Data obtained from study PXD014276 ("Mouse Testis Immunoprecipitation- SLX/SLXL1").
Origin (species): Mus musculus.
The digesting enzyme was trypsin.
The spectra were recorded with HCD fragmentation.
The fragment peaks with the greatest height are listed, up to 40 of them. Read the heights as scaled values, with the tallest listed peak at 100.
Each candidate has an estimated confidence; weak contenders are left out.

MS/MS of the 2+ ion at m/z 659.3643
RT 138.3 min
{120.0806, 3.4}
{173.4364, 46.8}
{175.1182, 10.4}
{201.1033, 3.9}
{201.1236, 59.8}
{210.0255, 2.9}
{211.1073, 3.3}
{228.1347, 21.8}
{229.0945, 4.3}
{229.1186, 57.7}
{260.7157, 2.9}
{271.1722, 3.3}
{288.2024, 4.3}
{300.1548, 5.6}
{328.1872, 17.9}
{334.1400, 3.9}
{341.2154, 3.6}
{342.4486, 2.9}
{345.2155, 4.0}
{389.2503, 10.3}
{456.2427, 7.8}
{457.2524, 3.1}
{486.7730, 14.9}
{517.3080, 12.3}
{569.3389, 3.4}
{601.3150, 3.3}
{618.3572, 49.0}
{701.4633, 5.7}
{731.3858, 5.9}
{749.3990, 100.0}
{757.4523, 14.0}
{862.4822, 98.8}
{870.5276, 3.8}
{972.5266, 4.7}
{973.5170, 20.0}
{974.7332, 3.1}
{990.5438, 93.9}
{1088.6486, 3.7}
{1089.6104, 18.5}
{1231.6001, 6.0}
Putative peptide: DLVQLMTQTLR
Certainty: very high
Matched intensity: 82%
Backbone bonds with an ion: 9 of 10
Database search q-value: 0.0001
From protein: Serine/threonine-protein kinase Nek4 (Nek4, Q9Z1J2)
Residues: 659-669
Precursor neutral mass: 1316.714 Da
Fragment matches: 175.12 (y1), 201.12 (a2), 211.11 (b2-H2O), 228.13 (int. VQ), 229.12 (b2), 288.20 (y2), 328.19 (b3), 389.25 (y3), 456.24 (b4), 486.77 (y8-H2O(2+)), 517.31 (y4), 618.36 (y5), 731.39 (y6-H2O), 749.40 (y6), 862.48 (y7), 972.53 (y8-H2O), 973.52 (y8-NH3), 990.54 (y8), 1089.61 (y9)